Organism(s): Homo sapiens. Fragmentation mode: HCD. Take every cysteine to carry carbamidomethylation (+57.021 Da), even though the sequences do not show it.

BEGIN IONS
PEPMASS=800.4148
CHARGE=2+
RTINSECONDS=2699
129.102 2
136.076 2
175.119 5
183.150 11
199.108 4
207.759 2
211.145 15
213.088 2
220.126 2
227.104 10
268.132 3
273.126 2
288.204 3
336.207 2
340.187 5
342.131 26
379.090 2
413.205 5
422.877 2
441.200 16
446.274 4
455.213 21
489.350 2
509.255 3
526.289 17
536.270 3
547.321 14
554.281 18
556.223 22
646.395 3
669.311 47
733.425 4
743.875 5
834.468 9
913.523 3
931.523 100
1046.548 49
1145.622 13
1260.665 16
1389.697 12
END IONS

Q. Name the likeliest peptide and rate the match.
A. LPEDVDPTSVTSALR
Match probability: 99%

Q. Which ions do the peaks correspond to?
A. 175.12 = y1, 288.20 = y2, 446.27 = y4, 547.32 = y5, 646.40 = y6, 733.43 = y7, 834.47 = y8, 931.52 = y9, 1046.55 = y10, 1145.62 = y11, 1260.67 = y12, 1389.70 = y13, 743.88 = y14(2+), 211.15 = b2, 340.19 = b3, 455.21 = b4, 554.28 = b5, 669.31 = b6, 913.52 = y9-H2O, 536.27 = b5-H2O, 183.15 = a2, 526.29 = a5, 199.11 = int(PT), 213.09 = int(DP), 227.10 = int(PE), 342.13 = int(PED), 413.21 = int(VDPT), 441.20 = int(PEDV), 556.22 = int(PEDVD)